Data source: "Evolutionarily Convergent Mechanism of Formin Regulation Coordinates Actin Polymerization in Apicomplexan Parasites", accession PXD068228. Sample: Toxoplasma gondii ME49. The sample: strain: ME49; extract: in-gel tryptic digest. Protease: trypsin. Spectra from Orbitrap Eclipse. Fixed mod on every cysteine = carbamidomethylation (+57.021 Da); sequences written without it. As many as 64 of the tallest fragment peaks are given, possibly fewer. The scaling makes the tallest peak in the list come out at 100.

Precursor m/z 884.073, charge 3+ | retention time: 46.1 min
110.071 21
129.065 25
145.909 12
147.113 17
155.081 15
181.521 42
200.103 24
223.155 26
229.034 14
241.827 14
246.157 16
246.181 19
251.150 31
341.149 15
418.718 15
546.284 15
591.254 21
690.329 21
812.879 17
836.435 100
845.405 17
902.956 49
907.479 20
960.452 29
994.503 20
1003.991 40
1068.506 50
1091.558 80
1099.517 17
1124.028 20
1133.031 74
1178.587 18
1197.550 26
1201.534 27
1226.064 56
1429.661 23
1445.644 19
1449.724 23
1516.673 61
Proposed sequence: GAAGEEESDARQPSSSPSAPCSFVVK
Conf.: near certain, 99%
Mods: only the fixed ones | Explained intensity: 62% | Taxon: Toxoplasma gondii | Neutral mass: 2649.197 Da | Residues whose order the peaks leave open: G1-A2, S8-D9, A10-Q12, P13-S15, P20-V24
Fragment annotation: b2 (129.065), y1 (147.113), b3 (200.103), y2 (246.181), y7++ (418.718), y10++ (546.284), int(PCSFVV) (690.329), y7 (836.435), y17++ (902.956), y8 (907.479), y9 (994.503), y19++ (1003.991), y20++ (1068.506), y10 (1091.558), y21-H2O++ (1124.028), y21++ (1133.031), y11 (1178.587), y22++ (1197.550), y23++ (1226.064), y14 (1449.724)